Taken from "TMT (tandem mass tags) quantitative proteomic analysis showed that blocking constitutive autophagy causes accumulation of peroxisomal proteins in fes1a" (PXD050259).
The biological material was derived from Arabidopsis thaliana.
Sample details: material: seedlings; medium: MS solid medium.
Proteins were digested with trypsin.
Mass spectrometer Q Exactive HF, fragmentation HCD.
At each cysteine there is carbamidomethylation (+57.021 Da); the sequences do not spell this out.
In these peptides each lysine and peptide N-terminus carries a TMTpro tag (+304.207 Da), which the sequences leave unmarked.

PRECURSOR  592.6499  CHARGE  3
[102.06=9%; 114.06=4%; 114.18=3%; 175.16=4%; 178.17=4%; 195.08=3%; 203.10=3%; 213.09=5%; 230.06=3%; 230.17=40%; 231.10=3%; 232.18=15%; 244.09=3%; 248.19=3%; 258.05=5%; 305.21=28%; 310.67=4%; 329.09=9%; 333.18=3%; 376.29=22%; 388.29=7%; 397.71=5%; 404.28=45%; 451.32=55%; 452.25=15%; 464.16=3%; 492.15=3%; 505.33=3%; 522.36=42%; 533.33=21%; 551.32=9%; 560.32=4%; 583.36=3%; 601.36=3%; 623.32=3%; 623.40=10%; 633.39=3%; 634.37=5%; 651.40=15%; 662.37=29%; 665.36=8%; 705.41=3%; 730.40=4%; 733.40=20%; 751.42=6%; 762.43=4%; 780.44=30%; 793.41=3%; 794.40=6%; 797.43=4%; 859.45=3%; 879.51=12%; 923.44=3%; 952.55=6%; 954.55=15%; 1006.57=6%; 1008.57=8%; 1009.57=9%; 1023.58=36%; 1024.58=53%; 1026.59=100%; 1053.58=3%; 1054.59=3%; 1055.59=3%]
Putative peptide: M[Oxidation]VNEETETAK, confident
Theoretical neutral mass: 1774.9268 Da | Precursor mass error: +0.6 ppm | Share of listed intensity explained: 25% | Backbone bonds with an ion: 8 of 9 | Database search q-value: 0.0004 | Observed mass: 1774.928 Da
Marked peaks: 102.06 immonium E | 305.21 whole tag | 451.32 y1 | 452.25 b1 | 505.33 y2-NH3 | 522.36 y2 | 551.32 b2 | 601.36 b3-CH4SO | 623.40 y3 | 665.36 b3 | 730.40 b4-CH4SO | 794.40 b4 | 859.45 b5-CH4SO | 923.44 b5